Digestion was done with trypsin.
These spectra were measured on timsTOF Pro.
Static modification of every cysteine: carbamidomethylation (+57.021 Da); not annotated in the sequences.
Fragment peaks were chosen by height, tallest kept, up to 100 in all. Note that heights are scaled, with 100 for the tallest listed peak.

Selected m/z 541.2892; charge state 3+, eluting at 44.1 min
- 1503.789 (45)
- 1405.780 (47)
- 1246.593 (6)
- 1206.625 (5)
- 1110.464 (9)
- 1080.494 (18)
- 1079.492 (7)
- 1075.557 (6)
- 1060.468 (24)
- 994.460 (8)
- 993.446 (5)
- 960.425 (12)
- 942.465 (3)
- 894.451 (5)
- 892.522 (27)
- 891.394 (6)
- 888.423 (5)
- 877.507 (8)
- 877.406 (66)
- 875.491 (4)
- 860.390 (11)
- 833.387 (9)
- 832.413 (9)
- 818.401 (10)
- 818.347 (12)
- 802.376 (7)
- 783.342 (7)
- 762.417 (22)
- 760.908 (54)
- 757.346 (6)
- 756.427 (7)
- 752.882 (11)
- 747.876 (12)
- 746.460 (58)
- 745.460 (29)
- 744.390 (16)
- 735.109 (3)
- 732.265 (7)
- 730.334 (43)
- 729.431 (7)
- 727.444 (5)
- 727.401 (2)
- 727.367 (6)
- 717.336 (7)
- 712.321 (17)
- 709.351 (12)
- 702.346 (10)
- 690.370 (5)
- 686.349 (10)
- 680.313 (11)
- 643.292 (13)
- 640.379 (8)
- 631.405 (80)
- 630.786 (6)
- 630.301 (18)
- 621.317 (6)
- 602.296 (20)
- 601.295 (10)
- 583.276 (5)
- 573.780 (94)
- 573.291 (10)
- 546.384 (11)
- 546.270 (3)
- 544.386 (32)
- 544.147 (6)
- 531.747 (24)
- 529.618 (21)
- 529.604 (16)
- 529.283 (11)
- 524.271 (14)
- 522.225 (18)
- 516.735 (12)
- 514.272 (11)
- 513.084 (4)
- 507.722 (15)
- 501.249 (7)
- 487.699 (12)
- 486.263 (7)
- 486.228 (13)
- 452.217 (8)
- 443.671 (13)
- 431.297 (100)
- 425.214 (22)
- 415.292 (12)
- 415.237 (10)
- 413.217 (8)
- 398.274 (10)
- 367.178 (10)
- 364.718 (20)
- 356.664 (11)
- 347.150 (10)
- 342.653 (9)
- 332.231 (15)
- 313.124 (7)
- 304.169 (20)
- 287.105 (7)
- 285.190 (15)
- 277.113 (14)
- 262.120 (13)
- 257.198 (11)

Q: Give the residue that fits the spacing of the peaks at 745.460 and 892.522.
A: The match is phenylalanine (F): gap 147.062, residue mass 147.068.

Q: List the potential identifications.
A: TDDRLEFNSIVGKK
P(correct): 99%

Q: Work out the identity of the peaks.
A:
- y3, 332.231
- y4, 431.297
- y5, 544.386
- y6, 631.405
- y7, 745.460
- y8, 892.522
- y12, 1405.780
- y13++, 760.908
- b5, 601.295
- b6, 730.334
- b7, 877.406
- y2-H2O, 257.198
- y7-H2O, 727.444
- y7-NH3++, 364.718
- y8-NH3, 875.491
- y13-NH3, 1503.789
- b5-H2O, 583.276
- b6-H2O, 712.321
- b6-H2O++, 356.664
- b7-NH3, 860.390
- b9-H2O, 1060.468
- a6, 702.346
- FN internal, 262.120
- VGK internal, 285.190
- IVGK internal, 398.274